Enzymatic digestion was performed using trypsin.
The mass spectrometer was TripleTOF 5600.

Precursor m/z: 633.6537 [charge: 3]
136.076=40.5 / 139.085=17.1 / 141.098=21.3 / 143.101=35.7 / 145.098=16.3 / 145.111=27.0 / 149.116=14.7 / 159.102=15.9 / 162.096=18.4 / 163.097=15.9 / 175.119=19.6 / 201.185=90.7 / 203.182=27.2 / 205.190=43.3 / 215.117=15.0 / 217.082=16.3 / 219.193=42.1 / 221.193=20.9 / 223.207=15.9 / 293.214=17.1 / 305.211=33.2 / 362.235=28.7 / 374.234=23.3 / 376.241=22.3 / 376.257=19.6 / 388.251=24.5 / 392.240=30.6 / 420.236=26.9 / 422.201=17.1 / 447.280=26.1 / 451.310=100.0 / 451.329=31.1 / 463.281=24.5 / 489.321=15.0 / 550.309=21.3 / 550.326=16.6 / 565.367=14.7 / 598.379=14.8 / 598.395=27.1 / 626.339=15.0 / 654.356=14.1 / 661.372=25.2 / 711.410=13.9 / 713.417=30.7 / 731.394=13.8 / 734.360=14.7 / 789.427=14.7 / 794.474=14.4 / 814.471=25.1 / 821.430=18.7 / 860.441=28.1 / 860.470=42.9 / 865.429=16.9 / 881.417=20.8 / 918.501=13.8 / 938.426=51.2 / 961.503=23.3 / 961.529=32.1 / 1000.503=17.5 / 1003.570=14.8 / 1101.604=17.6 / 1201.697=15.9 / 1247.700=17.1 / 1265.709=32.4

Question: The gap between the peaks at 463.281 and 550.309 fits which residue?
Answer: The separation is 87.028, consistent with serine (S) at residue mass 87.032.

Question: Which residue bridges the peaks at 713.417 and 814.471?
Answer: Gap 101.054: threonine (T), residue mass 101.048.

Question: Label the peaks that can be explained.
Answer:
451.310 y1
938.426 b7
305.211 cleaved tag
961.529 y5
713.417 y3
392.240 b1
814.471 y4
463.281 b2
550.309 b3
881.417 b6
598.379 y2

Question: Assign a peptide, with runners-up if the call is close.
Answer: [iTRAQ8plex]-SASTDDGFTDFK[iTRAQ8plex]
Probability: 99%

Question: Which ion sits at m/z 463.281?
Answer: The peak at m/z 463.281 comes from b2, that is, the first 2 residues (SA), charge 1+.

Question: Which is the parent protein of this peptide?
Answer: Probable ATP-dependent RNA helicase DDX52 (DDX52, A0ABI8AAA5), residues 1186 to 1197.

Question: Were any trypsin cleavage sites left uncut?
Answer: It has none.